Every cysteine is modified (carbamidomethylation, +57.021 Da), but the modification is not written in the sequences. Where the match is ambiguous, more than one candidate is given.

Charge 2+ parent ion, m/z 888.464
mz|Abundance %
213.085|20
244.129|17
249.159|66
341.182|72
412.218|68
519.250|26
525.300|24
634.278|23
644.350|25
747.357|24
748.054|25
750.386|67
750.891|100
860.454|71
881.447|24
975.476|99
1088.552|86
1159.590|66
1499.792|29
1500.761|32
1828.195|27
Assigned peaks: 519.250 y5; 634.278 y6; 747.357 y7; 860.454 y8; 975.476 y9; 1088.552 y10; 1159.590 y11; 644.350 y12^2; 1499.792 y14; 750.386 y14^2; 249.159 a2; 213.085 int PD; 244.129 int DK; 341.182 int PDK; 412.218 int PDKA; 525.300 int PDKAI; 750.891 y14^2 13C
Leading candidate: YLPDKAIDLIDEAGSR
Certainty: near certain, 99%
Formula: C78H126N20O27 | Calculated mass: 1774.9101 Da | Matched intensity: 89% | Measured neutral mass: 1774.913 Da

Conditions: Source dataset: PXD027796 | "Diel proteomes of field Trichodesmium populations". Proteins were digested with trypsin. Source instrument: Q Exactive HF.